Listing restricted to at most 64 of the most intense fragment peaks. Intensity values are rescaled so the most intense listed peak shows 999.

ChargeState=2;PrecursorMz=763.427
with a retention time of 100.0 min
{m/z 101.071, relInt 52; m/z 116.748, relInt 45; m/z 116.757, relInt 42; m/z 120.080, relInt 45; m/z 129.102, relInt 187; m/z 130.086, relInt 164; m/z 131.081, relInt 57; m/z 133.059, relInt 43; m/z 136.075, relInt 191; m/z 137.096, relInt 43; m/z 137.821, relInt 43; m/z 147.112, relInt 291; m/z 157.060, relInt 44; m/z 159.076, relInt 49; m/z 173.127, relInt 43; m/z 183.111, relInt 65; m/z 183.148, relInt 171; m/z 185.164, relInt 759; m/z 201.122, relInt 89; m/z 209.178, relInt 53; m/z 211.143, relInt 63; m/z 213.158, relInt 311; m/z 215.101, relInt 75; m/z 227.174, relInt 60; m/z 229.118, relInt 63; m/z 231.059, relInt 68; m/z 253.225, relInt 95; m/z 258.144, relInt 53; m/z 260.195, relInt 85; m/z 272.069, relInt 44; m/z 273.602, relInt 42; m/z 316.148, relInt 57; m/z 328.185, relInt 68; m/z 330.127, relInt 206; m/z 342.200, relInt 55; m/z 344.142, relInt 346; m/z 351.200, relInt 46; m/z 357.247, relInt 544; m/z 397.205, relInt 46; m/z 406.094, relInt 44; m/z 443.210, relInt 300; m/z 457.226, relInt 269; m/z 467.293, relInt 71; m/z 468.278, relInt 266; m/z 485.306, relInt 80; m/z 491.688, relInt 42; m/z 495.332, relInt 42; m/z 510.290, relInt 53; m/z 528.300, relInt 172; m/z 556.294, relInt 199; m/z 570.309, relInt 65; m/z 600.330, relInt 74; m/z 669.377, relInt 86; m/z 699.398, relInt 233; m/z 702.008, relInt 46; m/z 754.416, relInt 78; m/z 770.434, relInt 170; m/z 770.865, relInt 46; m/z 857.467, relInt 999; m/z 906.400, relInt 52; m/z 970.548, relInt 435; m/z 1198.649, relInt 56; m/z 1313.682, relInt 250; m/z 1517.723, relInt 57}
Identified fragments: 147.11 [y(1) +K] | 260.20 [y(2) +L] | 357.25 [y(3) +P] | 485.31 [y(4) +Q] | 600.33 [y(5) +D] | 699.40 [y(6) +V] | 770.43 [y(7) +A] | 857.47 [y(8) +S] | 970.55 [y(9) +L] | 1198.65 [y(11) +DL] | 1313.68 [y(12) +D] | 213.16 [b(2) +LV] | 328.19 [b(3) +D] | 443.21 [b(4) +D] | 556.29 [b(5) +L] | 669.38 [b(6) +L] | 129.10 [y(1)-H2O] | 130.09 [y(1)-NH3] | 467.29 [y(4)-H2O] | 468.28 [y(4)-NH3] | 185.16 [a(2)] | 528.30 [a(5)] | 754.42 [p-H2O²⁺] | 131.08 [SA-CO internal] | 159.08 [SA internal] | 173.13 [LS-CO internal] | 183.11 [LS-H2O internal] | 183.15 [PL-CO internal] | 201.12 [LS internal] | 211.14 [PL internal] | 215.10 [VD internal] | 227.17 [LL internal] | 229.12 [DL internal] | 231.06 [DD internal] | 258.14 [SAV internal] | 330.13 [VDD internal] | 342.20 [DLL internal] | 344.14 [DDL internal] | 457.23 [DDLL internal] | 101.07 [imm. Q]
Suggested sequence: LVDDLLSAVDQPLK
Certainty: almost certain, 99%
Monoisotopic mass: 1524.8399 Da; Share of listed intensity explained: 85%; Bond coverage: 12 of 13; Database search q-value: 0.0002; Order taken from the database: L1-V2

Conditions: The sample comes from Brugia malayi. Conditions of this sample: material: whole worms; time: adult female; treatment: PNGase F deglycosylation in 18O water; extract: total tryptic peptides (no enrichment). Proteins were cut into peptides with trypsin. Instrument: Q Exactive, HCD.